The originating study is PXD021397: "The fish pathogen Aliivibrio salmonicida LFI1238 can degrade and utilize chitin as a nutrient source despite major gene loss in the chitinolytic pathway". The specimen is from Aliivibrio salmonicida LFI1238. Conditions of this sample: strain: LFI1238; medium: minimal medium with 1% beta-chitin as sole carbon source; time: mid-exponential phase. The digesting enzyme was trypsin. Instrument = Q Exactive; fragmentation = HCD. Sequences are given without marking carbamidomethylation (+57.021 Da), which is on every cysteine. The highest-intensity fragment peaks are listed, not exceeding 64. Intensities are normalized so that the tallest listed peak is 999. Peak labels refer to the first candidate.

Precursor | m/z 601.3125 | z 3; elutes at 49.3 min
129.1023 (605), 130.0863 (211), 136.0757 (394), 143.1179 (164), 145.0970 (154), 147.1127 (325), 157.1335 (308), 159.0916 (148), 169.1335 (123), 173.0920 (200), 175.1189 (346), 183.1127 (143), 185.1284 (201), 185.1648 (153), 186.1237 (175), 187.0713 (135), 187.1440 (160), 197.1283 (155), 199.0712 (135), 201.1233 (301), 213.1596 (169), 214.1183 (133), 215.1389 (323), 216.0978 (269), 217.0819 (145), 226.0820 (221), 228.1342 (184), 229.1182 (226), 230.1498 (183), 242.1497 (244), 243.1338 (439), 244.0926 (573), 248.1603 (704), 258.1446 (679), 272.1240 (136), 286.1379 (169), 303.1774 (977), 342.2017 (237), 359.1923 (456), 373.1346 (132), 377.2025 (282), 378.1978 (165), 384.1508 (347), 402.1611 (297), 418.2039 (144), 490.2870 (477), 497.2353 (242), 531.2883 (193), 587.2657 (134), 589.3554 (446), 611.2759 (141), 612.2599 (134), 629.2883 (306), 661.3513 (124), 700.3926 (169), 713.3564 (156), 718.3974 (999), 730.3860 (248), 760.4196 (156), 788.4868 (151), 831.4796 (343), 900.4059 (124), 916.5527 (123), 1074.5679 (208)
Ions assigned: 147.11 (y1 +K), 248.16 (y2 +T), 377.20 (y3 +E), 490.29 (y4 +L), 589.36 (y5 +V), 718.40 (y6 +E), 831.48 (y7 +I), 1074.57 (y10 +GDA), 244.09 (b2 +NE), 402.16 (b4 +GT), 629.29 (b6 +IN), 900.41 (b9 +VGD), 129.10 (y1-H2O), 130.09 (y1-NH3), 230.15 (y2-H2O), 359.19 (y3-H2O), 700.39 (y6-H2O), 226.08 (b2-H2O), 384.15 (b4-H2O), 497.24 (b5-H2O), 611.28 (b6-H2O), 612.26 (b6-NH3), 216.10 (a2), 157.13 (int. AI-CO), 185.13 (int. AI), 185.16 (int. VL-CO), 186.12 (int. NV-CO), 187.07 (int. EG), 187.14 (int. TI-CO), 197.13 (int. TI-H2O), 201.12 (int. EV-CO), 213.16 (int. VL), 214.12 (int. NV), 215.14 (int. TI), 228.13 (int. IN), 229.12 (int. EV), 243.13 (int. IE), 272.12 (int. VGD), 342.20 (int. IEV)
Shortlist:
  NEGTINVGDAIEVLETK | 99%
Modifications: none | Theoretical neutral mass: 1800.9105 Da | Intensity explained: 67% | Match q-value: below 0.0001 | Source protein: Ferredoxin (VSAL_II0416, B6ER40) | Residues: 259-275 | Species: Aliivibrio salmonicida | Order not fixed by the main ion series: N1-E2, G3-T4, I5-N6, G8-D9